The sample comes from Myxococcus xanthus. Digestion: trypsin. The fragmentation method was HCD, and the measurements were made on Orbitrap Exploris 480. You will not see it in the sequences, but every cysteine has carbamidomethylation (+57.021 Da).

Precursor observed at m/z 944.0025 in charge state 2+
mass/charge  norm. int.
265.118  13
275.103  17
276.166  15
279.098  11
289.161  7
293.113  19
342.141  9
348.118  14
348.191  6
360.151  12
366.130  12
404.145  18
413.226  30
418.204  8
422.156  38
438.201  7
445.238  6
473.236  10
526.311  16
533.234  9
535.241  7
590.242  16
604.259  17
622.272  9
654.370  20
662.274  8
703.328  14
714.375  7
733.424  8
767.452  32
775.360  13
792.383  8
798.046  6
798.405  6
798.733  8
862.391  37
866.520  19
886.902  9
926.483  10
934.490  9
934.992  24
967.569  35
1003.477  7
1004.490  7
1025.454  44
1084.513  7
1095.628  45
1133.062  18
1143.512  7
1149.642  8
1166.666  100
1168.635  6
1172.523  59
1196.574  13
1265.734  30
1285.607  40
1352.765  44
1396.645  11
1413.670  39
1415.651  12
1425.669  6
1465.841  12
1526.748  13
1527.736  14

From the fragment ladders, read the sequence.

Precursor: m/z 944.0025; charge: 2+; neutral mass: 1885.990 Da.

Reading the y ions from the C-terminus, with water plus a proton (19.018) as the start:
y2 276.166: +257.148 = a gap that could be E + K, or R + T
y3 413.226: +137.060 = H
y4 526.311: +113.085 = L/I
y5 654.370: +128.059 = Q
y6 767.452: +113.082 = L/I
y7 866.520: +99.068 = V
y8 967.569: +101.049 = T
y9 1095.628: +128.059 = Q
y10 1166.666: +71.038 = A
y11 1265.734: +99.068 = V
y12 1352.765: +87.031 = S
y13 1465.841: +113.076 = L/I
Beyond the last y ion, up to the whole peptide (MH+): 421.16 = a gap of unknown composition

Take a proton (1.007) as the start and read the b series from the N-terminus:
b2 293.113: +292.106 = a gap that could be E + Y
b3 422.156: +129.043 = E
b4 535.241: +113.085 = L/I
b5 622.272: +87.031 = S
b7 792.383: +170.111 = a gap that could be A + V, or G + L/I

So far the sequence reads [gap 292.106]ELSVAQTVLQLH[gap 257.148], with masses in place of the unread parts. Read L as L or I.

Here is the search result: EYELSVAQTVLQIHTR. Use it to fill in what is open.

292.106: EY, 292.106 by calculation
257.148: TR, 257.149 by calculation
Total: 1885.990 Da calculated, 1885.990 Da from the precursor.

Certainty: 0.99
Annotation: [(265.118, "a2"), (275.103, "b2-H2O"), (276.166, "y2"), (293.113, "b2"), (404.145, "b3-H2O"), (413.226, "y3"), (422.156, "b3"), (526.311, "y4"), (535.241, "b4"), (604.259, "b5-H2O"), (622.272, "b5"), (654.370, "y5"), (703.328, "b6-H2O"), (733.424, "y13^2"), (767.452, "y6"), (792.383, "b7"), (866.520, "y7"), (934.992, "prec-H2O^2"), (967.569, "y8"), (1003.477, "b9-H2O"), (1095.628, "y9"), (1149.642, "y10-NH3"), (1166.666, "y10"), (1265.734, "y11"), (1352.765, "y12"), (1465.841, "y13")]
Further peaks fit a co-eluting peptide: GSSQIQLFYSLEDENR [z=2] - y2 289.161, b4 360.151, y3 418.204, b5 473.236, y4 533.234, y5 662.274, b7 714.375, y6 775.360, y7 862.391, y8 1025.454, y9 1172.523, y10 1285.607, y11 1413.670, y12 1526.748